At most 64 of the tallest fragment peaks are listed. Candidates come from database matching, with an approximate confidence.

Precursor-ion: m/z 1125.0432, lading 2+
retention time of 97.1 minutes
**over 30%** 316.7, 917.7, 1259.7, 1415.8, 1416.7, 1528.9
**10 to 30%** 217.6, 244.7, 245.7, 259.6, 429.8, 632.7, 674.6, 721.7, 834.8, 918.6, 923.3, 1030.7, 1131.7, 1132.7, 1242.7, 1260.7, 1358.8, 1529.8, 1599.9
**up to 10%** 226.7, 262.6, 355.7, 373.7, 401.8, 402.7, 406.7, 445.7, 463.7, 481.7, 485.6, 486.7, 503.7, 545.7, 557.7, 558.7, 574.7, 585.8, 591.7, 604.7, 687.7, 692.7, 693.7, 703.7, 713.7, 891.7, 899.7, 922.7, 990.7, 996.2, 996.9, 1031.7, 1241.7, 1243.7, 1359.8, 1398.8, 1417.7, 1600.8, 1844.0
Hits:
1) EEFPFALGVQTLPQTCDEPK, 99%
Backbone bonds with an ion: 11 of 19; Measured neutral mass: 2248.072 Da
Identified fragments: 259.6 -> b2; 485.6 -> b4-H2O; 632.7 -> b5-H2O; 674.6 -> y6-H2O; 692.7 -> y6; 703.7 -> b6-H2O; 721.7 -> b6; 834.8 -> b7; 891.7 -> b8; 899.7 -> y8-H2O; 917.7 -> y8; 918.6 -> y8 13C; 922.7 -> y17++; 990.7 -> b9; 996.2 -> y18++; 1030.7 -> y9; 1031.7 -> y9 13C; 1131.7 -> y10; 1132.7 -> y10 13C; 1241.7 -> y11-H2O; 1242.7 -> y11-NH3; 1243.7 -> y11-NH3 13C; 1259.7 -> y11; 1260.7 -> y11 13C; 1358.8 -> y12; 1359.8 -> y12 13C; 1398.8 -> y13-NH3; 1415.8 -> y13; 1416.7 -> y13 13C; 1528.9 -> y14; 1529.8 -> y14 13C; 1599.9 -> y15; 1600.8 -> y15 13C; 1844.0 -> y17

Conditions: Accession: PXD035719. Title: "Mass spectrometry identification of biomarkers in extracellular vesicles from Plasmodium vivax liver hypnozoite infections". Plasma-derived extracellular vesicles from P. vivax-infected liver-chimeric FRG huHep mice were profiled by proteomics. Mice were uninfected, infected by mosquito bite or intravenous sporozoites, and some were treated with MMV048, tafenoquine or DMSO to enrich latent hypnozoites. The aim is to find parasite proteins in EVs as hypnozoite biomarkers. Conditions of this sample: material: plasma extracellular vesicles. The proteins were cleaved with trypsin. Setup: Orbitrap Fusion Lumos, HCD. Expect fragment mass errors of up to 0.5 m/z.